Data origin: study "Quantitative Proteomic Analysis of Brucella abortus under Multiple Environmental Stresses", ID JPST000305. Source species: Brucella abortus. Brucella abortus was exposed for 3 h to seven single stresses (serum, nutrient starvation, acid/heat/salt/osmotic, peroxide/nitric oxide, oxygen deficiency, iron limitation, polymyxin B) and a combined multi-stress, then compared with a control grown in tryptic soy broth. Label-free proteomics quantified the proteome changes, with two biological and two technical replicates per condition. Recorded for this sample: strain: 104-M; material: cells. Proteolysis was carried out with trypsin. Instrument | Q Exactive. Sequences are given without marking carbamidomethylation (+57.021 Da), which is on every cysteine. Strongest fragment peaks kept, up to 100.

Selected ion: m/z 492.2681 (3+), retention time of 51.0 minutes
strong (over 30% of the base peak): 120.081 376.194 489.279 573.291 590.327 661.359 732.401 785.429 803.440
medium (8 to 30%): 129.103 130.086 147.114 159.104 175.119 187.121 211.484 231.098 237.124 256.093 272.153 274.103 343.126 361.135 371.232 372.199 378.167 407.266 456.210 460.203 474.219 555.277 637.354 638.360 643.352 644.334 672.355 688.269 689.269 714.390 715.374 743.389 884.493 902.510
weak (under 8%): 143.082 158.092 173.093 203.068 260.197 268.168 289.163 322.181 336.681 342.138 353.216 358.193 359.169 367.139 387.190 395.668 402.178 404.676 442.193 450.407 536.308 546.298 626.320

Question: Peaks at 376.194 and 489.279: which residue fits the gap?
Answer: The match is leucine or isoleucine (L/I): gap 113.085, residue mass 113.084.

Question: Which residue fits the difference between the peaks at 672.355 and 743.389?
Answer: The gap amounts to 71.034; the matching residue is alanine (A) at residue mass 71.037.

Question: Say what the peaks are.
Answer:
  175.119 y1 +R
  289.163 y2 +N
  376.194 y3 +S
  489.279 y4 +L
  590.327 y5 +T
  661.359 y6 +A
  732.401 y7 +A
  803.440 y8 +A
  902.510 y9 +V
  460.203 b5
  573.291 b6 +L
  672.355 b7 +V
  743.389 b8 +A
  158.092 y1-NH3
  359.169 y3-NH3
  643.352 y6-H2O
  644.334 y6-NH3
  322.181 y6-H2O(2+)
  714.390 y7-H2O
  715.374 y7-NH3
  358.193 y7-NH3(2+)
  785.429 y8-H2O
  884.493 y9-H2O
  442.193 b5-H2O
  555.277 b6-H2O
  143.082 int. AA
  173.093 int. AT
  203.068 int. SD
  256.093 int. DSA-H2O
  274.103 int. DSA
  361.135 int. SDSA
  371.232 int. SALV
  387.190 int. DSAL

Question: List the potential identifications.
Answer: VSDSALVAAATLSNR [0.99]
Further peaks fit a co-eluting peptide: TYHGGDGFTEFLK (3+, m/z 491.23): y1 147.114, y2 260.197, b3 402.178, y3 407.266, y4 536.308, y5 637.354, b7 688.269